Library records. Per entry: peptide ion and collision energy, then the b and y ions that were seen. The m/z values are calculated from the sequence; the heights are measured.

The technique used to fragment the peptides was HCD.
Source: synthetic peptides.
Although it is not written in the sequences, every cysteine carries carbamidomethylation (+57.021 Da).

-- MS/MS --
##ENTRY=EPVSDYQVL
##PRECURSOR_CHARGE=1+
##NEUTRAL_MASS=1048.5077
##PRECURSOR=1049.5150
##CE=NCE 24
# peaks
326.171,"20" "b3"
359.229,"70" "y3"
413.203,"30" "b4"
522.292,"50" "y4"
528.230,"90" "b5"
691.293,"270" "b6"
724.351,"100" "y6"
819.352,"559" "b7"
823.420,"10" "y7"
918.420,"999" "b8"
920.472,"30" "y8"

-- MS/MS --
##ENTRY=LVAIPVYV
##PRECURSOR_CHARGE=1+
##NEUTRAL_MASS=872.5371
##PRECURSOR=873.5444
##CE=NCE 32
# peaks
213.160,"370" "b2"
281.150,"679" "y2"
284.197,"999" "b3"
380.218,"40" "y3"
397.281,"70" "b4"
477.271,"829" "y4"
494.334,"30" "b5"
590.355,"50" "y5"
593.402,"20" "b6"

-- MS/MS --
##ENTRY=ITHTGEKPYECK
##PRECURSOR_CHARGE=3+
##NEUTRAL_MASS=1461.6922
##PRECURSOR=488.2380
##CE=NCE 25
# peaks
147.113,"46" "y1"
215.139,"232" "b2"
307.143,"221" "y2"
348.655,"569" "y5(2+)"
352.198,"81" "b3"
384.206,"105" "b7(2+)"
412.702,"46" "y6(2+)"
432.732,"46" "b8(2+)"
436.186,"46" "y3"
453.246,"81" "b4"
505.734,"244" "y8(2+)"
514.264,"46" "b9(2+)"
556.258,"581" "y9(2+)"
578.785,"93" "b10(2+)"
599.249,"128" "y4"
624.788,"999" "y10(2+)"
639.310,"174" "b6"
658.801,"81" "b11(2+)"
675.311,"744" "y11(2+)"
696.302,"430" "y5"
767.405,"128" "b7"
1010.461,"46" "y8"

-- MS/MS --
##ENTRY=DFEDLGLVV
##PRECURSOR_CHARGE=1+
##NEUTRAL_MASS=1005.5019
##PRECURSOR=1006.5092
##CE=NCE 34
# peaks
217.155,"110" "y2"
263.103,"779" "b2"
392.145,"999" "b3"
507.172,"849" "b4"
620.256,"170" "b5"
677.278,"909" "b6"
790.362,"290" "b7"
889.430,"30" "b8"

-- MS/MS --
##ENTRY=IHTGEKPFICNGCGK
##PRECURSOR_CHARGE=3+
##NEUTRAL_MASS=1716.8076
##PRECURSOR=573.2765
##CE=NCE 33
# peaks
147.113,"190" "y1"
204.134,"180" "y2"
251.150,"999" "b2"
352.198,"80" "b3"
364.165,"130" "y3"
404.676,"20" "y7(2+)"
421.186,"110" "y4"
455.743,"40" "b8(2+)"
526.736,"180" "y9(2+)"
535.229,"230" "y5"
538.262,"40" "b5"
590.784,"170" "y10(2+)"
649.322,"20" "b11(2+)"
655.305,"20" "y11(2+)"
666.357,"30" "b6"
683.816,"100" "y12(2+)"
695.260,"420" "y6"
734.340,"549" "y13(2+)"
757.848,"40" "b13(2+)"
802.869,"50" "y14(2+)"
808.344,"240" "y7"
955.412,"130" "y8"
1052.465,"569" "y9"